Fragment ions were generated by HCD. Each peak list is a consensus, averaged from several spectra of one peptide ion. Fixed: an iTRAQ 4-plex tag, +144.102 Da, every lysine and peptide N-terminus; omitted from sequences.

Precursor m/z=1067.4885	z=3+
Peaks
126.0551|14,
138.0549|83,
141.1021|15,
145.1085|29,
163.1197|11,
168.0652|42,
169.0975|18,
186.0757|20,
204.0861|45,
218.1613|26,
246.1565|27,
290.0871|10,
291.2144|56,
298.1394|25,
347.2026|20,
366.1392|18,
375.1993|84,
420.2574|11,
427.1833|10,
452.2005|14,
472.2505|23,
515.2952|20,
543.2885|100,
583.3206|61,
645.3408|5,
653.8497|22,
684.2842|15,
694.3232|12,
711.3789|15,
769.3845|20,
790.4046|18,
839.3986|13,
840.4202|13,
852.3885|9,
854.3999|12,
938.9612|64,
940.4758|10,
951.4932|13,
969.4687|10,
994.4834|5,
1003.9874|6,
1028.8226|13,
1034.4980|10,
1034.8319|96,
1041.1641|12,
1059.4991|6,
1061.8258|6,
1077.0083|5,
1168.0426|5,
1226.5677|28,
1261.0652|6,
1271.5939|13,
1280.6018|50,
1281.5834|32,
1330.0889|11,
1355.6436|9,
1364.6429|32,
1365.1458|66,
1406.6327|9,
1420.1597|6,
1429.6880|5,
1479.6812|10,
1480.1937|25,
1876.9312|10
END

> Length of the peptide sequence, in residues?
It contains 26 residues.

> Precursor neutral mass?
3199.444 Da = 3 × (m/z − 1.00728).

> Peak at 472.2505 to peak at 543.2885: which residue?
Gap: 71.0380 | Match: alanine (A) | Residue mass: 71.0371

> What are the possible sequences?
1. TEPAPAEEQEPAEGTDQARLS[Phospho]ADYEK - firm, 99%

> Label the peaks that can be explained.
141.1021 = int(PA-CO) | 145.1085 = tag ion | 169.0975 = int(PA) | 218.1613 = a1 | 246.1565 = b1 | 291.2144 = y1 | 298.1394 = int(EPA) | 347.2026 = a2 | 375.1993 = b2 | 420.2574 = y2 | 427.1833 = int(PAEE) | 472.2505 = b3 | 515.2952 = a4 | 543.2885 = b4 | 583.3206 = y3 | 653.8497 = y10-H3PO4^2 | 684.2842 = int(PAEEQE) | 694.3232 = y10-NH3^2 | 711.3789 = b6 | 769.3845 = y5 | 840.4202 = b7 | 938.9612 = y16-H3PO4^2 | 951.4932 = y7-H3PO4 | 969.4687 = b8 | 1034.8319 = precursor-H3PO4^3 | 1226.5677 = b10 | 1280.6018 = y22-H3PO4^2 | 1364.6429 = y24-H3PO4^2 | 1365.1458 = y24-H3PO4^2 isotope | 1406.6327 = b25-H3PO4^2 | 1876.9312 = y16-H3PO4

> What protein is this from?
A-kinase anchor protein 12 (Akap12, Q9WTQ5), residues 330 to 355.

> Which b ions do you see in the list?
b1, b2, b3, b4, b6, b7, b8 and b10.

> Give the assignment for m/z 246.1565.
Ion: b1. m/z: 246.1565. Corresponds to the first residue (T), charge 1+.

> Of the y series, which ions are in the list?
y1, y2, y3 and y5.